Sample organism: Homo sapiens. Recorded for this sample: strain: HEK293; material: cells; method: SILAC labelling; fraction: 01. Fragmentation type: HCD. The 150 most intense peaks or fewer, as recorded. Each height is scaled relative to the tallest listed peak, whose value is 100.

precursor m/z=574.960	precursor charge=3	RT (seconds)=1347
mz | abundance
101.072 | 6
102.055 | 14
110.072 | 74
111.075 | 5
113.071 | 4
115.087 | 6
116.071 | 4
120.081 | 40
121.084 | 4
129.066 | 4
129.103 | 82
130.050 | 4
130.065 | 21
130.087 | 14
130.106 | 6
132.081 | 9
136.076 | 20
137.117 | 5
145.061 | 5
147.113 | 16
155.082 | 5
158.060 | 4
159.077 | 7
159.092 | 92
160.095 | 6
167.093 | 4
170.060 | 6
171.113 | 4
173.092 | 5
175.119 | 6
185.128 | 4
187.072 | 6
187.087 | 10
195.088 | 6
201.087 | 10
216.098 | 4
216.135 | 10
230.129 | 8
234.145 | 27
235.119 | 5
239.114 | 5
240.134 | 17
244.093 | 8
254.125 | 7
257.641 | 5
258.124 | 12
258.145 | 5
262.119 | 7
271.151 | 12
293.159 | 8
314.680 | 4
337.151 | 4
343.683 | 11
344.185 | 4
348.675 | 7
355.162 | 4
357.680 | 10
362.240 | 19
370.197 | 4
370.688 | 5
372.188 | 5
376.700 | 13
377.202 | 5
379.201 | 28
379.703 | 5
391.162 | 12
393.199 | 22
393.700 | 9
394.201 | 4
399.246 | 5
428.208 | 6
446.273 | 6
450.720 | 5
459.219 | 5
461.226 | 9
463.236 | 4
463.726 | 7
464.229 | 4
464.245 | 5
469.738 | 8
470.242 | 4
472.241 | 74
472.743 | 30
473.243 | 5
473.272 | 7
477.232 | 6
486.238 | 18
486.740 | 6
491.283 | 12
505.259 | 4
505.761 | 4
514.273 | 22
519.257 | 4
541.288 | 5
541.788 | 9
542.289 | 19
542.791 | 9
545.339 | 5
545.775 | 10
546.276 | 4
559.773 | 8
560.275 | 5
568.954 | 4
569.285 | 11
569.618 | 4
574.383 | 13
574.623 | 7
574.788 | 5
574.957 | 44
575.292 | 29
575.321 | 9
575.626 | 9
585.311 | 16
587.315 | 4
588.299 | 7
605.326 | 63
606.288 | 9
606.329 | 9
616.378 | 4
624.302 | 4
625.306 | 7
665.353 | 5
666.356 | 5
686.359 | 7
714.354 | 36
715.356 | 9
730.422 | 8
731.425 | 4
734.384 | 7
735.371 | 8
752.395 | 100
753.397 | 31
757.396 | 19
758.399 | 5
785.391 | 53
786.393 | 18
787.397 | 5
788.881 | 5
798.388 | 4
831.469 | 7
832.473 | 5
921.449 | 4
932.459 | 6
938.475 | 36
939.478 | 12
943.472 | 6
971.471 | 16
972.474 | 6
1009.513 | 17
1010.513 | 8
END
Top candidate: NRKDAEAWFNEKSK
Certainty: confident, 99%
Mods: none
Formula: C75H115N23O24
Explained intensity: 68%
Cleavages seen: 12 of 13
Measured neutral mass: 1721.858 Da
Assigned peaks:
m/z 752.395: y6
m/z 159.092: immonium W
m/z 129.103: y1-18
m/z 605.326: y5
m/z 785.391: b7
m/z 574.957: prec^3+
m/z 120.081: immonium F
m/z 938.475: y7
m/z 714.354: b6
m/z 753.397: y6 isotope
m/z 575.292: prec^3+ isotope
m/z 234.145: y2
m/z 514.273: b4
m/z 393.199: b7^2+
m/z 362.240: y3
m/z 757.396: a7
m/z 786.393: b7 isotope
m/z 486.238: b8^2+
m/z 240.134: int(EK-18)
m/z 1009.513: y8
m/z 585.311: b5
m/z 971.471: b8
m/z 147.113: y1
m/z 130.087: y1-17
m/z 102.055: immonium E
m/z 376.700: y6^2+
m/z 939.478: y7 isotope
m/z 491.283: y4
m/z 271.151: b2
m/z 258.124: int(AW)
m/z 391.162: int(FNE)
m/z 569.285: prec-17^3+
m/z 357.680: b6^2+
m/z 201.087: int(AE)
m/z 216.135: y2-18
m/z 393.700: b7^2+ isotope
m/z 606.329: y5 isotope
m/z 575.626: prec^3+ 2nd isotope
m/z 461.226: y7-17^2+
m/z 715.356: b6 isotope
m/z 1010.513: y8 isotope
m/z 469.738: y7^2+
m/z 244.093: int(NE)
m/z 735.371: y6-17
m/z 293.159: b5^2+
m/z 559.773: b9^2+
m/z 230.129: int(AW-28)
m/z 262.119: int(FN)
m/z 734.384: y6-18
m/z 686.359: a6
m/z 588.299: y5-17
m/z 254.125: b2-17
m/z 473.272: y4-18
m/z 348.675: b6-18^2+
m/z 159.077: int(DA-28)
m/z 477.232: b8-18^2+
m/z 943.472: a8
m/z 160.095: immonium W isotope
m/z 972.474: b8 isotope
m/z 486.740: b8^2+ isotope
m/z 187.072: int(DA)
m/z 399.246: b3
m/z 459.219: int(NEKS)
m/z 560.275: b9^2+ isotope
m/z 258.145: int(EK)
m/z 788.881: b13^2+
m/z 257.641: b4^2+
m/z 787.397: b7 2nd isotope
m/z 758.399: a7 isotope
m/z 173.092: int(AE-28)
m/z 377.202: y6^2+ isotope
m/z 372.188: int(NEK)
m/z 505.259: y8^2+
m/z 470.242: y7^2+ isotope
m/z 519.257: int(FNEK)
m/z 569.618: prec-17^3+ isotope
m/z 568.954: prec-18^3+
m/z 216.098: int(NE-28)
m/z 121.084: immonium F isotope
m/z 587.315: y5-18
m/z 921.449: y7-17
m/z 394.201: b7^2+ 2nd isotope
m/z 505.761: y8^2+ isotope